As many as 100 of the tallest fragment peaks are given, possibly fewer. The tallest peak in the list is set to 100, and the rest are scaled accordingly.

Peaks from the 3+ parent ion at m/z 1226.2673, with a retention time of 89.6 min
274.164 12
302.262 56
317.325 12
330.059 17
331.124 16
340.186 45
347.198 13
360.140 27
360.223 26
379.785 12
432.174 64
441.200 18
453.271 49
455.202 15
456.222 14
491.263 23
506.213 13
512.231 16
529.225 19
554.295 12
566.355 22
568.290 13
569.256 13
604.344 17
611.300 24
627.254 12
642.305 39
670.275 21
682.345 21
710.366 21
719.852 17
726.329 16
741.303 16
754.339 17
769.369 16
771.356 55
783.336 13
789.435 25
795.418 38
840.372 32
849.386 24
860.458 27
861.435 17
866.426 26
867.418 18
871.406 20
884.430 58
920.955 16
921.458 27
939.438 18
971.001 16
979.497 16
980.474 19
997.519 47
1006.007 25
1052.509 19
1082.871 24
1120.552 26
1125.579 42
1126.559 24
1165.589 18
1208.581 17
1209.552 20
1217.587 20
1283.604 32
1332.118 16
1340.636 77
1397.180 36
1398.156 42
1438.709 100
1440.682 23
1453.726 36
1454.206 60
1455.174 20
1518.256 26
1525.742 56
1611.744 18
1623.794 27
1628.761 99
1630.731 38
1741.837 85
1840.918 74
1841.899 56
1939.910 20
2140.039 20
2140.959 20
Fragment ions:
y4	360.223
y5	491.263
y6	604.344
y8	789.435
y9	860.458
y11	1125.579
y14	1438.709
y14^2+	719.852
y15	1525.742
y16	1628.761
y17	1741.837
y17^2+	871.406
y18	1840.918
y18^2+	920.955
y20^2+	1006.007
y21	2140.039
y25^2+	1283.604
y26^2+	1340.636
y27^2+	1397.180
y28^2+	1453.726
y29^2+	1518.256
b4	432.174
b5	529.225
b6	642.305
b7	771.356
b8	884.430
b9	997.519
y16-17	1611.744
y24-17^2+	1217.587
y26-17^2+	1332.118
b7-17	754.339
b8-18	866.426
b8-17	867.418
b9-18	979.497
b11-18	1208.581
b11-17	1209.552
int(TND)	331.124
int(PIE)	340.186
int(PDVE)	441.200
int(PIEL)	453.271
int(PDVEA)	512.231
int(PIELI)	566.355
int(PDVEAV)	611.300
y18^2+ isotope	921.458
Likeliest peptide: TTNDPIELINDPDVEAVVICSPTDQHAGQIMAAAK (prob. 99%)
Modifications: none
Calculated monoisotopic mass: 3675.7760 Da
Precursor error: +1.1 ppm
Intensity explained: 62%
Bond coverage: 20 of 34
Neutral mass: 3675.780 Da
Residues the ladder does not order: T1-D4, D11-V14, A16-V17, P22-D24, Q25-H26, G28-Q29, A32-K35

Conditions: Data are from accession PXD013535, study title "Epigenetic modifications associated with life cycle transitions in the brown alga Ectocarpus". The material is from Ectocarpus siliculosus. Experimental condition: strain: Ec32; material: histones from isolated nuclei; extract: acid-extracted histones, SDS-PAGE gel band, protease digest. Proteins were digested with trypsin. Acquisition: HCD on Q Exactive HF-X.